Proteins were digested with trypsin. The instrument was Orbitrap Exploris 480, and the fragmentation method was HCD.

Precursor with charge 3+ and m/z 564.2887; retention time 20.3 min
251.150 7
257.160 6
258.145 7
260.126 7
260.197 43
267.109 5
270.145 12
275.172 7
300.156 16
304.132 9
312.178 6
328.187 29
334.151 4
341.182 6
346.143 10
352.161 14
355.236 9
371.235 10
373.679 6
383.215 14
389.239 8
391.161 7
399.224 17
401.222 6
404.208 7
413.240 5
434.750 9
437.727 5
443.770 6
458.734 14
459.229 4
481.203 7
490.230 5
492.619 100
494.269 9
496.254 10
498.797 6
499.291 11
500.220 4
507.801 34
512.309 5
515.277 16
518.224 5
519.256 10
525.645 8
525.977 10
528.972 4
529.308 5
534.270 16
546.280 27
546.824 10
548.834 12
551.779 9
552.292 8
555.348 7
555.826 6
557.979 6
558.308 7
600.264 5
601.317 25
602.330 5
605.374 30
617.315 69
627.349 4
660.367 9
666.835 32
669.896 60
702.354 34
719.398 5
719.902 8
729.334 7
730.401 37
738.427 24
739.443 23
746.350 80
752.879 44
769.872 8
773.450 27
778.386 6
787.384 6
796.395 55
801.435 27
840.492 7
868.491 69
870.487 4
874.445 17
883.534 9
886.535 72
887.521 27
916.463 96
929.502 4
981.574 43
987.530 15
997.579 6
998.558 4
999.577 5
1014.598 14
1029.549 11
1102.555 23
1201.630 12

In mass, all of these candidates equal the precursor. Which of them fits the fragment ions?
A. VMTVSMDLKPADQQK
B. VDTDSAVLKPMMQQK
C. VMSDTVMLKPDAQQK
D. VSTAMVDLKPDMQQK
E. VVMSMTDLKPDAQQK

VSTAMVDLKPDMQQK (D). b and y ions with a match: 4 for A, 4 for B, 4 for C, 17 for D and 4 for E.

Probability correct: 0.99
Annotated peaks: 257.160 (y2-H2O), 258.145 (y2-NH3), 260.126 (internal STA), 270.145 (b3-H2O), 275.172 (y2), 304.132 (internal TAM), 328.187 (internal VDL), 341.182 (b4-H2O), 346.143 (internal MVD), 373.679 (y6^2), 437.727 (y7^2), 459.229 (internal MVDL), 490.230 (b5), 494.269 (y8^2), 534.270 (y4), 551.779 (y9^2), 601.317 (y10^2), 666.835 (y11^2), 702.354 (y12^2), 746.350 (y6), 752.879 (y13^2), 787.384 (y14-H2O^2), 796.395 (y14^2), 874.445 (y7), 987.530 (y8), 1102.555 (y9), 1201.630 (y10)
Probably co-isolated: IQILRDELK/2 at m/z 564.34, with 260.197 (y2), 355.236 (b3), 389.239 (y3), 660.367 (y5), 739.443 (b6), 773.450 (y6), 868.491 (b7), 886.535 (y7), 981.574 (b8), 1014.598 (y8)